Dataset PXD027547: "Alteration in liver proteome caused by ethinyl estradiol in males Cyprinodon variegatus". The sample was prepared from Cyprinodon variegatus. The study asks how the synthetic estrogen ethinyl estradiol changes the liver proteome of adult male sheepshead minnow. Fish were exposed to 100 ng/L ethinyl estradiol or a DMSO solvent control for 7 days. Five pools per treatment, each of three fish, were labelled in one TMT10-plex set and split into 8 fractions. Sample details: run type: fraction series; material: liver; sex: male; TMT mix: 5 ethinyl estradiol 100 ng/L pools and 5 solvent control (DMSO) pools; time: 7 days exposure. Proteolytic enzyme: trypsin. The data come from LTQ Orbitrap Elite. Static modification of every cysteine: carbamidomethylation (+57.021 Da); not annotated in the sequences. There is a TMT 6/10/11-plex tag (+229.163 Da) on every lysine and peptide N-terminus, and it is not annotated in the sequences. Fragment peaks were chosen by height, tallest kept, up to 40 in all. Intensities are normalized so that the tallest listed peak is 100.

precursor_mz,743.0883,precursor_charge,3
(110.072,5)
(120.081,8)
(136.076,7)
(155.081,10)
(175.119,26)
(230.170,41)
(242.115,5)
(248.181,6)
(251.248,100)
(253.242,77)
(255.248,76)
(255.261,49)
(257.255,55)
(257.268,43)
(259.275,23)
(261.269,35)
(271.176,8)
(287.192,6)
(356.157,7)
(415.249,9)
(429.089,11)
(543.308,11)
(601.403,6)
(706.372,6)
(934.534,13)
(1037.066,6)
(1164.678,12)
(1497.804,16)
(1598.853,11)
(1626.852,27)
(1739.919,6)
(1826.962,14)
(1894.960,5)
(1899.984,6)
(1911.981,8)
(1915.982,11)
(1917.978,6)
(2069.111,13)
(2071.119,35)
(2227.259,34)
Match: GQQYTKEFGELSIIR
Conf.: 99%
PTMs: only the fixed ones | Formula: C95[13C]8H165N23[15N]2O29 | Precursor mass error: +0.7 ppm | Protein: glutathione transferase (A0A3Q2FE54) | Residues: 37-51 | Residues the ladder does not order: T5-K6, F8-G9, L11-S12
Assignments: 230.170 intact tag | 2227.259 p | 1626.852 b10 | 175.119 y1 | 1497.804 b9 | 1826.962 b12 | 934.534 y8 | 1164.678 b6 | 1598.853 a10 | 543.308 b3 | 415.249 b2 | 271.176 y2-17 | 120.081 imm(F) | 136.076 imm(Y) | 287.192 b1 | 706.372 b4 | 601.403 y5